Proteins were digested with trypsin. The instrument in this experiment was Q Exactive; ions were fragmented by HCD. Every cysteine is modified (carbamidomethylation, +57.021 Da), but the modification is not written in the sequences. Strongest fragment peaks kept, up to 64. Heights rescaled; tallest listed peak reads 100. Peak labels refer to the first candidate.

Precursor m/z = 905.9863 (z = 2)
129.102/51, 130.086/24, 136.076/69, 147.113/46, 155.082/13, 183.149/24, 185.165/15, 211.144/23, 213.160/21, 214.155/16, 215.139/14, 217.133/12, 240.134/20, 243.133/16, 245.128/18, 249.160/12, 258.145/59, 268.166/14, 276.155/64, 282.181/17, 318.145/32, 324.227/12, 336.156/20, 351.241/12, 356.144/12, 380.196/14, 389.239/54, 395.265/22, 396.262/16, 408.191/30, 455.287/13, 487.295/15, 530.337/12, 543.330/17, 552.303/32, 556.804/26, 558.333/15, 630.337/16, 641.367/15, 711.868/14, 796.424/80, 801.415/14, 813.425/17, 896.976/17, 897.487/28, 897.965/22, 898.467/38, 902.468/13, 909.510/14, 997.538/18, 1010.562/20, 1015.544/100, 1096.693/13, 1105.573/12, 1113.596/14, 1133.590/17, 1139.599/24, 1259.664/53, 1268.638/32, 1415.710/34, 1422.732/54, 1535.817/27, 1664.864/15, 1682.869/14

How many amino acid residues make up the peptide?
Residues: 15.

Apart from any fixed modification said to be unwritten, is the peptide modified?
None to report.

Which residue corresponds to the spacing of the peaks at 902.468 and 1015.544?
With a residue mass of 113.084, leucine or isoleucine (L/I) matches the gap of 113.076.

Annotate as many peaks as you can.
1015.544 (b9), 796.424 (y6), 136.076 (Imm-Y), 276.155 (y2), 258.145 (y2-H2O), 389.239 (y3), 1422.732 (b12), 1259.664 (b11), 129.102 (y1-H2O), 147.113 (y1), 1415.710 (y11), 1268.638 (y10), 552.303 (y4), 408.191 (int PFY), 1535.817 (b13), 556.804 (b10 2+), 130.086 (y1-NH3), 183.149 (int PL-CO), 1139.599 (y9), 211.144 (int PL), 1010.562 (y8), 997.538 (b9-H2O), 245.128 (int PF), 543.330 (b5), 896.976 (precursor-H2O 2+), 813.425 (y13 2+), 396.262 (b4), 243.133 (int IE), 630.337 (b11 2+), 1664.864 (b14), 1682.869 (y14), 909.510 (y7), 268.166 (int GPL), 711.868 (b12 2+), 215.139 (int TL), 801.415 (b7), 902.468 (b8), 155.082 (int GP), 217.133 (int PF-CO)

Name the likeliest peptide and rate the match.
KGPLFEETLPFYIEK, very high